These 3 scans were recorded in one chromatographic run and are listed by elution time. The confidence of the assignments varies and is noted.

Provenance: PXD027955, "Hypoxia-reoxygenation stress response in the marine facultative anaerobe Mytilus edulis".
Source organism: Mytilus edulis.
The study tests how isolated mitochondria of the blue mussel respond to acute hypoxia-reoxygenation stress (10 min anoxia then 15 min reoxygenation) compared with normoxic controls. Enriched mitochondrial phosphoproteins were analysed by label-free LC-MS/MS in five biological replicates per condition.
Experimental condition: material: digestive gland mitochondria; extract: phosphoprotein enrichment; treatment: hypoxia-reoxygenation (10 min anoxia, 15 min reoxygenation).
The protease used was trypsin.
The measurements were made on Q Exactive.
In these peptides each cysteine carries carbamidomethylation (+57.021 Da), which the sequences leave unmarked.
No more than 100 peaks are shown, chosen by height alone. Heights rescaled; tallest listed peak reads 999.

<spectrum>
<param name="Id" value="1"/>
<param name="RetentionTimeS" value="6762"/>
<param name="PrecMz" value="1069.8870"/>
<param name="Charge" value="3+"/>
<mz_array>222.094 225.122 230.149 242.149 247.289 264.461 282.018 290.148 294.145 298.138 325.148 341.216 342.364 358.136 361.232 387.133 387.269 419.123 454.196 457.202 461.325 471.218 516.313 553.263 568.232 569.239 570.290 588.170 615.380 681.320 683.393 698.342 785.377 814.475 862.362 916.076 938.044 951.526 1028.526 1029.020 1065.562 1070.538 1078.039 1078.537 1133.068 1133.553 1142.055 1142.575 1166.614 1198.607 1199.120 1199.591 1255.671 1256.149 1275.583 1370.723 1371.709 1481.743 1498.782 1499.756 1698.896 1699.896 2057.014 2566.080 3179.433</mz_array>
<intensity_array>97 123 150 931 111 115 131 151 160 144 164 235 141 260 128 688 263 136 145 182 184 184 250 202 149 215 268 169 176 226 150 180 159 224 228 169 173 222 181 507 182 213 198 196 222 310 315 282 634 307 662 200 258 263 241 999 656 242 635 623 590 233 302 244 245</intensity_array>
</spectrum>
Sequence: IQVNDQIIQ(deam)VDNQSLQGFTNHQAVEVLR
Conf.: weak, 55%
Not ruled out: IQVNDQIIQVDN(deam)QSLQGFTNHQAVEVLR (very weak, 20%); IQVNDQIIQVDNQ(deam)SLQGFTNHQAVEVLR (very weak, 10%)
The peaks do not settle the modification site.
From protein: MPDZ (MEDL_13354, A0A8S3QUQ3)
Residues: 485-512
Observed mass: 3206.639 Da
Peaks accounted for for the first candidate: 1370.723 y12; 242.149 b2; 1199.120 y21++; 1498.782 y13; 1166.614 y10; 1698.896 y15; 1133.553 y20-H2O++; 1142.575 y20++; 570.290 b5; 387.269 y3; 358.136 internal NDQ; 1255.671 y22++; 516.313 y4; 1481.743 y13-NH3; 341.216 b3; 1699.896 y15 isotope; 681.320 b6-NH3; 814.475 y7; 951.526 y8; 553.263 b5-NH3; 1078.039 y19++; 1078.537 y19++ isotope; 471.218 internal NDQI; 1065.562 y9; 457.202 internal QVND; 1028.526 y18++; 698.342 b6; 615.380 y5; 225.122 b2-NH3

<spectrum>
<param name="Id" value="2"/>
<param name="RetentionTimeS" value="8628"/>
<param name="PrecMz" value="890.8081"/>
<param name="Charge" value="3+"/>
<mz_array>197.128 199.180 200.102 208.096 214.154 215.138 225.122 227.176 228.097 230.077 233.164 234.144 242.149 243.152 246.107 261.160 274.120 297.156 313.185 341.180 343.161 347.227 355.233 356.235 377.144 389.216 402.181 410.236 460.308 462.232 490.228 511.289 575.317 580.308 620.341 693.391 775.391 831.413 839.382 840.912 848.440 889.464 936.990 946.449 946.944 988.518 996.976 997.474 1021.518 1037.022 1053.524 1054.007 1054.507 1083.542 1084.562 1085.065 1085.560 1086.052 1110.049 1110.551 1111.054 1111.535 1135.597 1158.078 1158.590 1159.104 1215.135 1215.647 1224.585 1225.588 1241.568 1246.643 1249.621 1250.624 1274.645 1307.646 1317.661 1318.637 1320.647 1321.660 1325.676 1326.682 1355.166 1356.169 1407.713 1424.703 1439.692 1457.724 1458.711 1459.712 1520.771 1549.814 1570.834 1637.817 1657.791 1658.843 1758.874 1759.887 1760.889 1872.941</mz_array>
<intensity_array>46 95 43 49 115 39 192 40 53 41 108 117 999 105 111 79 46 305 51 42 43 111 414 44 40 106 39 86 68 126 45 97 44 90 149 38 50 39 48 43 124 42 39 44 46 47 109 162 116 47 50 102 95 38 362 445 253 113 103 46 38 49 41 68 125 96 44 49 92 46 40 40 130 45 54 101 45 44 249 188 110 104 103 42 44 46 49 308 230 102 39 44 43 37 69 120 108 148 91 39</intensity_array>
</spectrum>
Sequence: IQLFPAQLTSIHADLCQLCLLSK as its M+1 isotope
Conf.: moderate, 75%
Not ruled out: IQLFPAQ(deam)LTSIHADLCQLCLLSK (very weak, 10%); other (very weak, 15%)
A deamidated peptide is hard to tell from a heavier isotope of the unmodified one.
From protein: COP9 signalosome complex subunit 3 (MEDL_18929, A0A8S3R702)
Residues: 367-389
Observed mass: 2669.402 Da (M+1 peak)
Peaks accounted for for the first candidate: 242.149 b2; 1085.065 y19++ isotope; 355.233 b3; 1084.562 y19++; 1457.724 y12; 297.156 internal PAQ; 1085.560 y19++ 2nd isotope; 1320.647 y11; 225.122 b2-NH3; 1321.660 y11 isotope; 620.341 y5; 1759.887 y15 isotope; 1249.621 y10; 1158.590 y20++ isotope; 234.144 y2; 1021.518 y8; 214.154 a2; 347.227 y3; 233.164 internal LF-CO; 1758.874 y15; 389.216 internal QLF; 243.152 b2 isotope; 511.289 internal PAQLT; 199.180 internal LL-CO; 1760.889 y15 2nd isotope; 410.236 internal PAQL; 261.160 internal LF; 1158.078 y20++; 460.308 y4; 313.185 internal AQL; 1439.692 y12-H2O; 274.120 internal LC; 197.128 internal LT-H2O; 1250.624 y10 isotope; 356.235 b3 isotope; 1570.834 y13; 200.102 internal AQ; 227.176 internal LL; 215.138 internal LT; 402.181 internal LCQ

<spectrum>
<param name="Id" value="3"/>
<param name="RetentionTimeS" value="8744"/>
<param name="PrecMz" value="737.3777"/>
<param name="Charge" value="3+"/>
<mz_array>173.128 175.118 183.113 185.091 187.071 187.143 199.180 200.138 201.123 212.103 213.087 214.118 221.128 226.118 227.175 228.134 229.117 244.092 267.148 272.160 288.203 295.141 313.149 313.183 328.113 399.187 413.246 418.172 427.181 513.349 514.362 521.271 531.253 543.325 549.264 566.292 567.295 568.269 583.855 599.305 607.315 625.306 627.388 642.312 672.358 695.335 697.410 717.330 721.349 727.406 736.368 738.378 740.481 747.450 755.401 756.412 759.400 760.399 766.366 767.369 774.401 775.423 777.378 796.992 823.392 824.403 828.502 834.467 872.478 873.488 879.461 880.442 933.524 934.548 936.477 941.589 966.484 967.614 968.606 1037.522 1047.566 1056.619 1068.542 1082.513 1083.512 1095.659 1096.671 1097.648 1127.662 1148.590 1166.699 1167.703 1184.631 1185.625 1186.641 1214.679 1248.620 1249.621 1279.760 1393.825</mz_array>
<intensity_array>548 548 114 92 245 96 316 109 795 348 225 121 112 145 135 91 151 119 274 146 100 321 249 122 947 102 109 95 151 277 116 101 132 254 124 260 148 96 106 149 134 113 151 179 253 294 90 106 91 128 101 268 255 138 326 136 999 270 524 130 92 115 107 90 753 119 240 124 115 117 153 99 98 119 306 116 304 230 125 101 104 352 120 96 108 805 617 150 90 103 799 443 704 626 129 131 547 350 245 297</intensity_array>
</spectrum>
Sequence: DAISGGSFILPNTLSEALTM(ox)R as its M+1 isotope
Conf.: very strong, 99%
Not ruled out: -
Calculated monoisotopic mass: 2208.1096 Da
Backbone bonds with an ion: 8 of 20
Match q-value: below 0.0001
From protein: UBR4 (MEDL_22817, A0A8S3RQ56)
Residues: 249-269
Observed mass: 2209.111 Da (M+1 peak)
Order not shown by the fragments: D1-A2, I3-L10, P11-N12, S15-E16, A17-L18, T19-M20
Peaks accounted for: 759.400 y7-CH4SO; 823.392 y7; 175.118 y1; 1248.620 y11; 1249.621 y11 isotope; 212.103 y3++; 936.477 y8; 760.399 y7-CH4SO isotope; 543.325 y5-CH4SO; 672.358 y12-H2O++; 187.071 b2; 272.160 a3; 607.315 y5; 824.403 y7 isotope; 873.488 y8-CH4SO isotope; 872.478 y8-CH4SO; 1037.522 y9